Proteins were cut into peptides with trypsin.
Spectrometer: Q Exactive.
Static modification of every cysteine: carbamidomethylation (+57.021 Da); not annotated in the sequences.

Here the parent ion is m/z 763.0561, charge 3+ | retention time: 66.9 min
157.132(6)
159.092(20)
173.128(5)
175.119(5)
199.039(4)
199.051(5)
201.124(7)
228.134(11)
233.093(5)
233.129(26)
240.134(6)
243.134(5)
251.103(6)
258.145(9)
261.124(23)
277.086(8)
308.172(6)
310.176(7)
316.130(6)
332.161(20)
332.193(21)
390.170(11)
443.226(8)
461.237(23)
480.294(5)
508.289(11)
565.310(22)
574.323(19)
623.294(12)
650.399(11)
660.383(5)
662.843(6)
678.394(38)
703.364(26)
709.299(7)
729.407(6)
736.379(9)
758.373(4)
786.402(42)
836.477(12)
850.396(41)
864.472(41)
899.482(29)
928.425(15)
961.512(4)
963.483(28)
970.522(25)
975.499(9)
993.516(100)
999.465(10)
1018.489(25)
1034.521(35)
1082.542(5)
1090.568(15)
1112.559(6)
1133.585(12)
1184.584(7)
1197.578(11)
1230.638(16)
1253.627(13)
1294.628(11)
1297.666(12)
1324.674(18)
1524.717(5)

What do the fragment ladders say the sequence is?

Neutral mass 2286.146 Da (precursor m/z 763.0561, 3+).

y ladder as read from the C-terminus, with water plus a proton (19.018) as the base:
y ion 332.193: +313.175 = unidentified residues
y ion 461.237: +129.044 = E
y ion 574.323: +113.086 = L/I
y ion 703.364: +129.041 = E
y ion 850.396: +147.032 = M(+15.99)
y ion 963.483: +113.087 = L/I
y ion 1034.521: +71.038 = A
y ion 1197.578: +163.057 = Y
y ion 1294.628: +97.050 = P
MH+ - last y ion: 992.53 = unidentified residues

b ions read from the N-terminal end; the starting point is a proton (1.007):
b ion 258.145: +257.138 = possibly E + K, or R + T
b ion 508.289: +250.144 = possibly H + L/I
b ion 565.310: +57.021 = G
b ion 678.394: +113.084 = L/I
b ion 864.472: +186.078 = W
b ion 993.516: +129.044 = E
b ion 1090.568: +97.052 = P
b ion 1253.627: +163.059 = Y
b ion 1324.674: +71.047 = A

These singly charged ions give only part of the sequence: {257.138}{250.144}GLWEPYALM[Oxidation]ELE{313.175}. Read L as L or I.

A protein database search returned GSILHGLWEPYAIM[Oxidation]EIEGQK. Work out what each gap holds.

257.138: GSI, 257.138 by calculation
250.144: LH, 250.143 by calculation
313.175: GQK, 313.175 by calculation
Its calculated mass is 2286.135 Da, and the precursor gives 2286.146.

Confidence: near certain
Ion assignments: 159.092 imm. W, 173.128 int. SI-CO, 201.124 int. SI, 233.129 int. PY-CO, 240.134 b3-H2O+, 243.134 int. EI, 258.145 b3+, 261.124 int. PY, 277.086 int. M[Oxidation]E, 308.172 int. LHG, 316.130 int. WE, 332.161 int. PYA, 332.193 y3+, 390.170 int. IM[Oxidation]E, 443.226 y4-H2O+, 461.237 y4+, 480.294 a5+, 508.289 b5+, 565.310 b6+, 574.323 y5+, 650.399 a7+, 660.383 b7-H2O+, 662.843 b12++, 678.394 b7+, 703.364 y6+, 786.402 y7-CH4SO+, 836.477 a8+, 850.396 y7+, 864.472 b8+, 899.482 y8-CH4SO+, 963.483 y8+, 970.522 y9-CH4SO+, 975.499 b9-H2O+, 993.516 b9+, 1034.521 y9+, 1090.568 b10+, 1133.585 y10-CH4SO+, 1197.578 y10+, 1230.638 y11-CH4SO+, 1253.627 b11+, 1294.628 y11+, 1324.674 b12+